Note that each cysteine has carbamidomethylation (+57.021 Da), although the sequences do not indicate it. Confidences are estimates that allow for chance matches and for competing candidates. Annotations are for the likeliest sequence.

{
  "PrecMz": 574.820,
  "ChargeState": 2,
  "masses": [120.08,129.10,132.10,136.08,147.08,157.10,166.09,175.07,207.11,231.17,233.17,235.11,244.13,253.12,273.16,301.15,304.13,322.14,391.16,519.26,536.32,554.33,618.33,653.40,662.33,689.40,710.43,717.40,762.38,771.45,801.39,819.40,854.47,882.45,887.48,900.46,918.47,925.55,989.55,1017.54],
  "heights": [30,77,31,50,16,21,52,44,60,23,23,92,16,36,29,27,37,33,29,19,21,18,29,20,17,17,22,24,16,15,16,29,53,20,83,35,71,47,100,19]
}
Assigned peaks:
* 132.10 = y1
* 231.17 = y2
* 391.16 = b3
* 519.26 = b4
* 618.33 = b5
* 717.40 = b6
* 918.47 = b9
* 1017.54 = b10
* 554.33 = b5-64
* 301.15 = b5-17(2+)
* 653.40 = b6-64
* 854.47 = b9-64
* 900.46 = b9-18
* 689.40 = a6
* 989.55 = a10
* 244.13 = internal VGS
Shortlist:
1. KM(ox)DKVVGSGVL 99%
Modified residues: oxidation on M2 | Chemical formula: C49H89N13O16S | Monoisotopic mass: 1147.6271 Da | Intensity explained: 37% | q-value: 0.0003 | Protein match: Aspartic protease 4 (asp-4, Q21966) | Residues: 277-287 | Residues the ladder does not order: K1-D3, G7-G9

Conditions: The sample was sourced from Caenorhabditis elegans. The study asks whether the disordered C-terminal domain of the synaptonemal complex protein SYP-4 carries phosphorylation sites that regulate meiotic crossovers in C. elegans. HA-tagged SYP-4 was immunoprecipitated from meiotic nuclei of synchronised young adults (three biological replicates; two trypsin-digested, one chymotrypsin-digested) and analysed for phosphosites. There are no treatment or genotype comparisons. The sample: strain: syp-4::ha(ie29); gfp::cosa-1(meIs8); genotype: HA-tagged SYP-4, GFP-tagged COSA-1; material: meiotic nuclei from germline; time: young adult (48 hours after L1); medium: peptone-enriched nematode growth medium with E. coli OP50; treatment: bait: anti-HA antibody (SYP-4::HA); extract: anti-HA immunoprecipitation, in-gel digestion. Proteins were proteolysed with chymotrypsin.